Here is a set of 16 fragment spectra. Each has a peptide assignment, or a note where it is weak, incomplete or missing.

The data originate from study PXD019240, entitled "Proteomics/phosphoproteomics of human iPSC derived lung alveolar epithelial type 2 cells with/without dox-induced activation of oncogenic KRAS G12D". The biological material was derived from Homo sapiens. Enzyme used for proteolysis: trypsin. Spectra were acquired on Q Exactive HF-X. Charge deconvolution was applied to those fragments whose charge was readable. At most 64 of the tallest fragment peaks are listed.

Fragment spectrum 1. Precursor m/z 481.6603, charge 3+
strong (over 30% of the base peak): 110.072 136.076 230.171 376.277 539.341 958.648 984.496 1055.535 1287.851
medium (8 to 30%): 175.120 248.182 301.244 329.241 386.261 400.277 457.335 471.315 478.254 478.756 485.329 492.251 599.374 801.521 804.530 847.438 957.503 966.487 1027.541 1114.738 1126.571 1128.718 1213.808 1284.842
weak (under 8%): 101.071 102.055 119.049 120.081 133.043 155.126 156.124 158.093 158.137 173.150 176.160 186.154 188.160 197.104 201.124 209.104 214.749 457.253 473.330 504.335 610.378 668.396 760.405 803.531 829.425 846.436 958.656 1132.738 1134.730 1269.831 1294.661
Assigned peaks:
- 230.171: tag ion
- 376.277: y1
- 958.648: y5
- 386.261: b2
- 485.329: b3
- 329.241: b1
- 1114.738: y7
- 301.244: a1
- 457.335: a3
- 471.315: y5-NH3++
- 504.335: y3
Call: (+229.16)-VGVPK(+229.16)GAK(+229.16)
Conf.: 95%

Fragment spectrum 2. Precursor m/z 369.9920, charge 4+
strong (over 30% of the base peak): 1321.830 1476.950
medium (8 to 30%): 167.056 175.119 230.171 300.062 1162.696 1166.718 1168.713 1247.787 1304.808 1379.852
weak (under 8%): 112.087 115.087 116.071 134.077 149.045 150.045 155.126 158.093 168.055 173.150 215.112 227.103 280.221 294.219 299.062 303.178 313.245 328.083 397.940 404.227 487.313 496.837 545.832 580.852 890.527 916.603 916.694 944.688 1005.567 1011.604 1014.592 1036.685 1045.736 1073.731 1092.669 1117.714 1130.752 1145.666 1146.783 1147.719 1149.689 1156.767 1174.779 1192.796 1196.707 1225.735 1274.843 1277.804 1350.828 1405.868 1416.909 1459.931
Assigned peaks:
- 1476.950: prec
- 175.119: y1
- 230.171: tag ion
- 1073.731: b3
- 1146.783: a4
- 1045.736: a3
- 1174.779: b4
- 890.527: y6
- 112.087: imm. R-NH3
- 404.227: y4
- 1156.767: b4-H2O
- 158.093: y1-NH3
- 294.219: b1++
- 303.178: y3
Call: (+229.16)-K(+229.16)EK(+229.16)TGAR
Conf.: 85%

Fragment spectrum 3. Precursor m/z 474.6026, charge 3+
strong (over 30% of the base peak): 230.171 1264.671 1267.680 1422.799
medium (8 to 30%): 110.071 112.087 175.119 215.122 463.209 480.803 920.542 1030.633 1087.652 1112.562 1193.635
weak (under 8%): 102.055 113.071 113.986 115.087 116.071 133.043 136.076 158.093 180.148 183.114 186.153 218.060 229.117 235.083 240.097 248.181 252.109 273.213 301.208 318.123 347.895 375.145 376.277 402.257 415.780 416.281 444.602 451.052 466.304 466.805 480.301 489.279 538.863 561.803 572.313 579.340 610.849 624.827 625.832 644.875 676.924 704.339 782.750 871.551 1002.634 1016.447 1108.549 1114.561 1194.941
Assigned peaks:
- 230.171: tag ion
- 175.119: y1
- 1087.652: b7
- 1030.633: b6
- 463.209: y4
- 112.087: imm. R-NH3
- 158.093: y1-NH3
- 1002.634: a6
- 415.780: b4++
- 133.043: imm. C(cam)
- 273.213: a1
- 402.257: b2
- 301.208: b1
- 102.055: imm. E
- 480.301: b5++
- 318.123: y2-NH3
- 375.145: y3-NH3
Call: (+229.16)-ATAK(+229.16)EAGC(+57.02)R
Conf.: 99%

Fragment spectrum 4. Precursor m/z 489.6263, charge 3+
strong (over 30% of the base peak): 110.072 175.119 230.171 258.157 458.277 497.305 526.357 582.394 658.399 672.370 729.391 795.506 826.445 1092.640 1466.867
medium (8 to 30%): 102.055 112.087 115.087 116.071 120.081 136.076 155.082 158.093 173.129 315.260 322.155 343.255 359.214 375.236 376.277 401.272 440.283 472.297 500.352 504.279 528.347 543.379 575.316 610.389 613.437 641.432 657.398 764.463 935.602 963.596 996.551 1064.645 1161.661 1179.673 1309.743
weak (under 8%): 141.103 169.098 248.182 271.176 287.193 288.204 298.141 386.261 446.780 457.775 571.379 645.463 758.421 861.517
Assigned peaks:
- 230.171: tag ion
- 175.119: y1
- 1466.867: prec
- 672.370: y6
- 795.506: b6
- 1092.640: b9
- 610.389: b4-NH3
- 375.236: y3
- 102.055: imm. E
- 158.093: y1-NH3
- 500.352: a3
- 1064.645: a9
- 112.087: imm. R-NH3
- 528.347: b3
- 298.141: PAE internal
Call: (+229.16)-AARVAPAEPLSR
Conf.: 85%

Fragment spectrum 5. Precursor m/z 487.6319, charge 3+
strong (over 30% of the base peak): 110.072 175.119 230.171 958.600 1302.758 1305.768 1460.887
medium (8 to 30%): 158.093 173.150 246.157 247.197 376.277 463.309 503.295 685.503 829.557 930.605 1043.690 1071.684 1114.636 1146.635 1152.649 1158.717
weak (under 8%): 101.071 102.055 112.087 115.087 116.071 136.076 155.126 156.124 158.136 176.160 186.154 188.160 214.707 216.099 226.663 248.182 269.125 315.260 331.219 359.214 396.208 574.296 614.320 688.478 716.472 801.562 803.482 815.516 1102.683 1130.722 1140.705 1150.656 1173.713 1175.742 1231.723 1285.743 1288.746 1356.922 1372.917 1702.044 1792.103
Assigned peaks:
- 1460.887: prec
- 230.171: tag ion
- 958.600: b4
- 175.119: y1
- 930.605: a4
- 1071.684: b5
- 1158.717: b6
- 503.295: y4
- 158.093: y1-NH3
- 829.557: b3
- 1043.690: a5
- 1140.705: b6-H2O
- 716.472: b2
- 112.087: imm. R-NH3
- 101.071: imm. Q
- 1102.683: y7
- 359.214: b1
- 102.055: imm. E
- 801.562: a3
- 688.478: a2
- 1130.722: a6
- 331.219: a1
Call: (+229.16)-EK(+229.16)LELSQR
Conf.: 99%

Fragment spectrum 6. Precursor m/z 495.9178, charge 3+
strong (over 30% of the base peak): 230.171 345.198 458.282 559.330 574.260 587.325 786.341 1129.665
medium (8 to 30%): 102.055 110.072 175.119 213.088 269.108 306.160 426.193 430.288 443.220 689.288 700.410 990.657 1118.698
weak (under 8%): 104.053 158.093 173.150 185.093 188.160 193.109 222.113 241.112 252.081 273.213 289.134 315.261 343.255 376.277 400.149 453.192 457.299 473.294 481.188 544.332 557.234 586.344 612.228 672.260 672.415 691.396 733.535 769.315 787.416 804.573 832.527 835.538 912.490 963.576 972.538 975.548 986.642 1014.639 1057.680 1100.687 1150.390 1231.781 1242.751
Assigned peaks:
- 587.325: b3
- 458.282: b2
- 345.198: b1
- 230.171: tag ion
- 574.260: y4
- 786.341: y6
- 559.330: a3
- 689.288: y5
- 175.119: y1
- 110.072: imm. H
- 430.288: a2
- 269.108: MH internal
- 102.055: imm. E
- 443.220: y3
- 306.160: y2
- 213.088: PD internal
- 700.410: b4
- 426.193: y3-NH3
- 222.113: y3++
- 185.093: PD-CO internal
- 104.053: imm. M
- 481.188: PDMH internal
- 672.415: a4
- 241.112: MH-CO internal
- 289.134: y2-NH3
- 912.490: b6
- 557.234: y4-NH3
- 400.149: MHM internal
- 158.093: y1-NH3
- 672.260: y5-NH3
- 769.315: y6-NH3
- 612.228: PDMHM internal
Call: (+229.16)-DLELPDMHMR
Conf.: 99%

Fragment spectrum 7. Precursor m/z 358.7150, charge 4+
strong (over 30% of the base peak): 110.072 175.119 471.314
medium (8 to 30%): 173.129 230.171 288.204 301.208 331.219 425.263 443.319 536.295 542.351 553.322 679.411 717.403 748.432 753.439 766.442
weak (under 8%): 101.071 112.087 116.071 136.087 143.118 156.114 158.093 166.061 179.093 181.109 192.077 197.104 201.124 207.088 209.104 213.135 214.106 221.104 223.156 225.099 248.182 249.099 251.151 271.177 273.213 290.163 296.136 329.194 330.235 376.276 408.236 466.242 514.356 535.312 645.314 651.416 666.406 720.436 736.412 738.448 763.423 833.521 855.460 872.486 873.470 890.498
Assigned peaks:
- 110.072: imm. H
- 175.119: y1
- 471.314: b3
- 542.351: b4
- 288.204: y2
- 443.319: a3
- 230.171: tag ion
- 173.129: SL-CO internal
- 753.439: y6
- 425.263: y3
- 536.295: y4-NH3
- 748.432: b6-H2O
- 301.208: b1
- 679.411: b5
- 553.322: y4
- 766.442: b6
- 890.498: y7
- 330.235: a2
- 209.104: AH internal
- 225.099: HS internal
- 213.135: y3++
- 666.406: y5
- 273.213: a1
- 101.071: imm. Q
- 158.093: y1-NH3
- 514.356: a4
- 873.470: y7-NH3
- 251.151: HL internal
- 181.109: AH-CO internal
- 271.177: y2-NH3
- 738.448: a6
- 651.416: a5
- 535.312: y4-H2O
- 408.236: y3-NH3
- 201.124: SL internal
- 872.486: y7-H2O
- 466.242: HSLQ internal
- 736.412: y6-NH3
- 112.087: imm. R-NH3
- 223.156: HL-CO internal
- 197.104: HS-CO internal
- 207.088: HS-H2O internal
- 296.136: AHS internal
Call: (+229.16)-AGLAHSLQHLR
Conf.: 99%

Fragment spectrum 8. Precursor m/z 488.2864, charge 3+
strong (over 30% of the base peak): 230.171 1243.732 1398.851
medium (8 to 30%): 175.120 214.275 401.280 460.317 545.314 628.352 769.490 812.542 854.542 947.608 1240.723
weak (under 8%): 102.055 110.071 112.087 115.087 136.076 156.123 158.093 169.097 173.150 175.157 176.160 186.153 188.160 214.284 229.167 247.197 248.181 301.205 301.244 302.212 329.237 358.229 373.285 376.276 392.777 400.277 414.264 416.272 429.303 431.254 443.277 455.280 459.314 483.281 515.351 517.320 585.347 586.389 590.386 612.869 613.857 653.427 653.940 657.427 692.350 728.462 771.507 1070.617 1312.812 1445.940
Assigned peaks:
- 230.171: tag ion
- 175.120: y1
- 545.314: b3
- 854.542: y6-CH4SO
- 628.352: b4-CH4SO
- 771.507: y5
- 1070.617: y8-CH4SO
- 112.087: imm. R-NH3
- 517.320: a3
- 329.237: b1
- 301.244: a1
- 416.272: b2
- 158.093: y1-NH3
- 586.389: y3-NH3
- 515.351: y2-NH3
- 302.212: y3++
- 102.055: imm. E
- 692.350: b4
- 657.427: y4-NH3
Call: (+229.16)-VSEM(+15.99)PAAK(+229.16)R
Conf.: 90%

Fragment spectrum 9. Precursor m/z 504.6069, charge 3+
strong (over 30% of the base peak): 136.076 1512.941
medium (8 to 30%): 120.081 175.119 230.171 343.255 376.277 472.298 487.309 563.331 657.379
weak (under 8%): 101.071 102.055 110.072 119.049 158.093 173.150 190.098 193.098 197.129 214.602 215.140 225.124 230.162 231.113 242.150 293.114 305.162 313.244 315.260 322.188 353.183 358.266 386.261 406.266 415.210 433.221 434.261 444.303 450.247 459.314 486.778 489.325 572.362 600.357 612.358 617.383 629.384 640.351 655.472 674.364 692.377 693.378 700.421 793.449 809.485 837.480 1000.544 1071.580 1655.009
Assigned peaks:
- 136.076: imm. Y
- 230.171: tag ion
- 657.379: b4
- 472.298: b2
- 120.081: imm. F
- 563.331: y4
- 343.255: b1
- 175.119: y1
- 600.357: b3
- 450.247: y3
- 102.055: imm. E
- 322.188: y2
- 101.071: imm. Q
- 315.260: a1
- 692.377: y5
- 158.093: y1-NH3
- 305.162: y2-NH3
- 674.364: y5-H2O
- 433.221: y3-NH3
- 444.303: a2
- 640.351: b4-NH3
- 572.362: a3
- 629.384: a4
Call: (+229.16)-LEQGYELQFR
Conf.: 99%

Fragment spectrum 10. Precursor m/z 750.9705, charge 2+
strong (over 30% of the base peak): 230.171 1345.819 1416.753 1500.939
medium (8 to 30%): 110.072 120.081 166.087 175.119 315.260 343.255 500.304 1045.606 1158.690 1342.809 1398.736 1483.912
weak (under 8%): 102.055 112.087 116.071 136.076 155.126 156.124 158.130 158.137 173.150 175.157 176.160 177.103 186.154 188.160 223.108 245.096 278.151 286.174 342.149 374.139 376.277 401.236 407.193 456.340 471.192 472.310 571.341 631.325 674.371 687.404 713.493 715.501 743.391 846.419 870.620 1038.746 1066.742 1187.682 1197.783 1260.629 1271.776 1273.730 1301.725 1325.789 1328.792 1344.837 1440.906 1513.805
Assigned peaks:
- 1500.939: prec
- 230.171: tag ion
- 175.119: y1
- 343.255: b1
- 1158.690: y8
- 315.260: a1
- 1045.606: y7
- 631.325: y5
- 870.620: b4
- 456.340: b2
- 571.341: y8-NH3++
- 1066.742: b6
- 112.087: imm. R-NH3
- 102.055: imm. E
- 1197.783: b7
- 1038.746: a6
Call: (+229.16)-ILGK(+229.16)PVMER
Conf.: 99%

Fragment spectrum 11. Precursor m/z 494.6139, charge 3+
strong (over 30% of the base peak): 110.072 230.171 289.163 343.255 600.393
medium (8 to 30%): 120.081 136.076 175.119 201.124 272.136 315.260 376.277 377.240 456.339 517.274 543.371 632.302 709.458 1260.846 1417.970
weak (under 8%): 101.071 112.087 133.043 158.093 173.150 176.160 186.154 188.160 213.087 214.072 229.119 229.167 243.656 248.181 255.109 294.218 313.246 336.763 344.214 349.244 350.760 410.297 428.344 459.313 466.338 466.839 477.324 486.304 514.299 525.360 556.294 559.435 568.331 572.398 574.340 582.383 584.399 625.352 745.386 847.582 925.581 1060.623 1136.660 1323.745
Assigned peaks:
- 110.072: imm. H
- 230.171: tag ion
- 289.163: y2
- 343.255: b1
- 600.393: b4
- 456.339: b2
- 175.119: y1
- 543.371: b3
- 315.260: a1
- 272.136: y2-NH3
- 632.302: y5
- 517.274: y4
- 201.124: IS internal
- 158.093: y1-NH3
- 582.383: b4-H2O
- 572.398: a4
- 745.386: y6
- 229.119: ID internal
- 112.087: imm. R-NH3
- 428.344: a2
- 525.360: b3-H2O
Call: (+229.16)-IISGHIDLDNR
Conf.: 99%

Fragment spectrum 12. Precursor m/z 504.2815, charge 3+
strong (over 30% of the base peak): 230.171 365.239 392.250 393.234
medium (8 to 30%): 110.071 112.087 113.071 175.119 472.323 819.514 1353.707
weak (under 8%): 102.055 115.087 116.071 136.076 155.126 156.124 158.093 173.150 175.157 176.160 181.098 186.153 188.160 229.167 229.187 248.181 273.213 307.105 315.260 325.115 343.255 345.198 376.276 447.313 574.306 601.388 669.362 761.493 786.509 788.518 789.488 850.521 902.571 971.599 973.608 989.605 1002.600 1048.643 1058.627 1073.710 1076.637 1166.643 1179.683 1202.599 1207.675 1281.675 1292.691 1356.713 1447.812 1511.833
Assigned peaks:
- 230.171: tag ion
- 112.087: imm. R-NH3
- 175.119: y1
- 971.599: b5-H2O
- 1076.637: b6
- 1166.643: y8
- 158.093: y1-NH3
- 789.488: b3
- 989.605: b5
- 1179.683: a7
- 1048.643: a6
- 345.198: b1
- 1058.627: b6-H2O
- 761.493: a3
- 1207.675: b7
- 902.571: b4
- 102.055: imm. E
Call: (+229.16)-DSK(+229.16)ISSMER
Conf.: 90%

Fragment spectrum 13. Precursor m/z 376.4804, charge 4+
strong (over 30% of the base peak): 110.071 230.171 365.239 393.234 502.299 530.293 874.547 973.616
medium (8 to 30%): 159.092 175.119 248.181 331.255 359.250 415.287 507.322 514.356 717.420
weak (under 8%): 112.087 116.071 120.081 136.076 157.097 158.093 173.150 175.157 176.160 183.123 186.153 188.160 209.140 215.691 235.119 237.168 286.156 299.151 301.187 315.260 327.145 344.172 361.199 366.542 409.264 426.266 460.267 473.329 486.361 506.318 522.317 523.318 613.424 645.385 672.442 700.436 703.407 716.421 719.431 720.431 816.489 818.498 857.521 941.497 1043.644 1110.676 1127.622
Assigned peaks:
- 502.299: a2
- 230.171: tag ion
- 393.234: b1
- 110.071: imm. H
- 874.547: y5
- 530.293: b2
- 365.239: a1
- 973.616: y6
- 175.119: y1
- 514.356: VGK(+229.16) internal
- 159.092: imm. W
- 415.287: GK(+229.16) internal
- 344.172: y2-NH3
- 361.199: y2
- 158.093: y1-NH3
- 136.076: imm. Y
- 409.264: y4++
- 460.267: y3
- 613.424: VGK(+229.16)V internal
- 1110.676: y7
- 112.087: imm. R-NH3
- 700.436: GK(+229.16)VW internal
- 286.156: VW internal
- 1043.644: b5
- 857.521: y5-NH3
- 157.097: VG internal
Call: (+229.16)-YHVGK(+229.16)VWR
Conf.: 99%

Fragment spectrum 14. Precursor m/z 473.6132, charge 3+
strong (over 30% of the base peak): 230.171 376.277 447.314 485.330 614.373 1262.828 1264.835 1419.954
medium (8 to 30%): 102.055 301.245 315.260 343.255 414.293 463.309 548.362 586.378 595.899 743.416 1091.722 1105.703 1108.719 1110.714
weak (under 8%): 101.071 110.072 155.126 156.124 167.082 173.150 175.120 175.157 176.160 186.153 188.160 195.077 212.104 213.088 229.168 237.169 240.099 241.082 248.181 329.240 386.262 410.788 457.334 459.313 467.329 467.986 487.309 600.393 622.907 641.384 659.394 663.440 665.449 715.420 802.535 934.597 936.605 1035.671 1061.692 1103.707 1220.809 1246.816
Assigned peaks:
- 230.171: tag ion
- 376.277: y1
- 485.330: b3
- 614.373: b4
- 447.314: y2
- 414.293: b2
- 102.055: imm. E
- 548.362: y3
- 343.255: b1
- 743.416: b5
- 586.378: a4
- 315.260: a1
- 101.071: imm. Q
- 659.394: y4-NH3
- 457.334: a3
- 715.420: a5
Call: (+229.16)-IAAEEQTAK(+229.16)
Conf.: 99%

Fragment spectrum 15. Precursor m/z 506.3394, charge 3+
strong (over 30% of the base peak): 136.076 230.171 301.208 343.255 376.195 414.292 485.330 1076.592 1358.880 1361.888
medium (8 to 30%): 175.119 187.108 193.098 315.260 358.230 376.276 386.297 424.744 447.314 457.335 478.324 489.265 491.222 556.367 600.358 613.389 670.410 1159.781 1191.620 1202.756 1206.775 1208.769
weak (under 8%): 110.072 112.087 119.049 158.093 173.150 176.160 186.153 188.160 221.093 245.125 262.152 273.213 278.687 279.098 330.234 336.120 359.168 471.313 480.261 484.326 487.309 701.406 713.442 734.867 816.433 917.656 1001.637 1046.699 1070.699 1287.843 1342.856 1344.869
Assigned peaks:
- 230.171: tag ion
- 343.255: b1
- 315.260: a1
- 376.276: y1
- 600.358: b3
- 447.314: y2
- 917.656: y4
- 1046.699: y5
- 471.313: b2
- 713.442: b4
- 1070.699: b5
Call: (+229.16)-LQELK(+229.16)AK(+229.16)
Conf.: 60%
Other candidates: (+229.16)-QLELK(+229.16)AK(+229.16), probability 25%

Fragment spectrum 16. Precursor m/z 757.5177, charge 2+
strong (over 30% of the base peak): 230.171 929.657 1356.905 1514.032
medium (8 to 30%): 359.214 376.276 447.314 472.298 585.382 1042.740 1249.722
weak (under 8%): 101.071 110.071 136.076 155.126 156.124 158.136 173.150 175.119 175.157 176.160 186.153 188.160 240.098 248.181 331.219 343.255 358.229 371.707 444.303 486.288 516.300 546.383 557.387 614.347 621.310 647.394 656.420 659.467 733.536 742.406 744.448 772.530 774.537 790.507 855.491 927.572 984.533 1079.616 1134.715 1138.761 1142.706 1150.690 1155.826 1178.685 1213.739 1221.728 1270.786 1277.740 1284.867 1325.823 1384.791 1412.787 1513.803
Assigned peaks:
- 1514.032: prec
- 230.171: tag ion
- 929.657: y4
- 472.298: b2
- 359.214: b1
- 585.382: b3
- 376.276: y1
- 1042.740: y5
- 331.219: a1
- 1155.826: y6
- 733.536: y2
- 444.303: a2
- 557.387: a3
- 1138.761: b6
Call: (+229.16)-ELLPVK(+229.16)K(+229.16)
Conf.: 98%